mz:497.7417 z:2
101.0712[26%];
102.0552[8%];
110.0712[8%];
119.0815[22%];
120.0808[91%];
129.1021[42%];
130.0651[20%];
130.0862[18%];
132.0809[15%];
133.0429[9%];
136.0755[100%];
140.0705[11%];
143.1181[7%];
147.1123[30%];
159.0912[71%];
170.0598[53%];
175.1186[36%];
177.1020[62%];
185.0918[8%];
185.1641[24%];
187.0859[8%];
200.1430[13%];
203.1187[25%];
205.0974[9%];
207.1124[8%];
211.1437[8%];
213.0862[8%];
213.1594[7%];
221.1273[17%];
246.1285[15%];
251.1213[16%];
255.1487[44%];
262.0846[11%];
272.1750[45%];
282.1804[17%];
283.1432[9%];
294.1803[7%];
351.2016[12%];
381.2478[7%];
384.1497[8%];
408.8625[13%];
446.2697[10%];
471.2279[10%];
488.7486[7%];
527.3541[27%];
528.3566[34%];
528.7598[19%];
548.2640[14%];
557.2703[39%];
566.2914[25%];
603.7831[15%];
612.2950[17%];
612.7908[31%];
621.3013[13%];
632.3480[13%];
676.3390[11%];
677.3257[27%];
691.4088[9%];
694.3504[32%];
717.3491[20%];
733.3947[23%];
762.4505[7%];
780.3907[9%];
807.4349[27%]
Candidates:
#1 TC(+57.02)TWTIGR (prob. 0.90)
Modified residues: carbamidomethylation on C2
Elemental formula: C42H67N13O13S
Monoisotopic mass: 993.4702 Da
Precursor error: -1.4 ppm
Intensity explained: 12%
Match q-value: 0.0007
Order not shown by the fragments: T1-C2, T5-G7
Explained peaks: Imm-C(cam) (133.0429), Imm-W (159.0912), y1 (175.1186), b2 (262.0846), y4 (446.2697), y5 (632.3480), y6 (733.3947)

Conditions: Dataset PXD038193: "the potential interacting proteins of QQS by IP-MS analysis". The analysed material came from Arabidopsis thaliana. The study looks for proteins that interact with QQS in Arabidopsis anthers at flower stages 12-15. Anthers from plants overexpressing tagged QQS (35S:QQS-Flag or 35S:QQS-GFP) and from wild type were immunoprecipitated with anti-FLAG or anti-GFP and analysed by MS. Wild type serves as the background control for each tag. Conditions of this sample: material: anthers; time: flower stage 12-15; genotype: QQS overexpression (35S:QQS-GFP); extract: anti-GFP immunoprecipitation. Protease: trypsin. The peptide ions were fragmented by HCD; the mass spectrometer was LTQ.